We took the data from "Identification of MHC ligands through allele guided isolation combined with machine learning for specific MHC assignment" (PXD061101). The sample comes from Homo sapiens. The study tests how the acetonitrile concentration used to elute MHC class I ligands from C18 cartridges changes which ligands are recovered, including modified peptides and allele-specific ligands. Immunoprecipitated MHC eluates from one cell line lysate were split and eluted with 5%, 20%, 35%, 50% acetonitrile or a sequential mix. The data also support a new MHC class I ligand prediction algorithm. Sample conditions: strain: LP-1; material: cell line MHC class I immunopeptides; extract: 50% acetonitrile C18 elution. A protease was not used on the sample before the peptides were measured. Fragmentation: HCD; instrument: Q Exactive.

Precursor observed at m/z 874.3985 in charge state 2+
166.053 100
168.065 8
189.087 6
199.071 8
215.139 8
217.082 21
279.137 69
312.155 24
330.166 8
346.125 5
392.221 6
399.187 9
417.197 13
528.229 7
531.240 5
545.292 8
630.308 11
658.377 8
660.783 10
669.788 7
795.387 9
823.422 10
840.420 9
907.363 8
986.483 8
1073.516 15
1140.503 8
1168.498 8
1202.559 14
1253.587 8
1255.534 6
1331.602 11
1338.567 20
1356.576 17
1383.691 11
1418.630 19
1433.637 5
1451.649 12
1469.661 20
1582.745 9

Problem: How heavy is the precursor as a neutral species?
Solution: 1746.782 Da, obtained as 2 × (m/z − 1.00728).

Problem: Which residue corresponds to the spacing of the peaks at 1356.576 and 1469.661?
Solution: The step is 113.085; leucine or isoleucine (L/I) has residue mass 113.084 and matches it.

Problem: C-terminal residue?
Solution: The residue is methionine (M).

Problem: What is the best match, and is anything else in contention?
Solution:
  DTLSEESYKDSTLIM[Oxidation] (prob. 0.99)

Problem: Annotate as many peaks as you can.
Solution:
y1 166.053
y2 279.137
b3-H2O 312.155
b2 217.082
b12-H2O 1338.567
b13 1469.661
y12 1418.630
b12 1356.576
y9 1073.516
y10 1202.559
b4 417.197
b13-H2O 1451.649
y11 1331.602
y7 823.422
b4-H2O 399.187
b14 1582.745
b8-H2O 907.363
b10 1168.498
b3 330.166
a10 1140.503
y2-CH4SO 215.139
y8 986.483
b2-H2O 199.071
b12-H2O++ 669.788
b5-H2O 528.229
b11 1255.534
a2 189.087
y3 392.221
int. SEE 346.125

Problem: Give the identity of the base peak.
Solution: What appears at m/z 166.053 is y1, namely the last residue (M), charge 1+.

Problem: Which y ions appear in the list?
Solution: y1, y2, y3, y7, y8, y9, y10, y11 and y12.

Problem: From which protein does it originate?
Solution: 14-3-3 protein epsilon (YWHAE, P62258), residues 207 to 221; it is shared, with other genes numbering 1.

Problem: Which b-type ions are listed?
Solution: b2, b3, b4, b10, b11, b12, b13 and b14.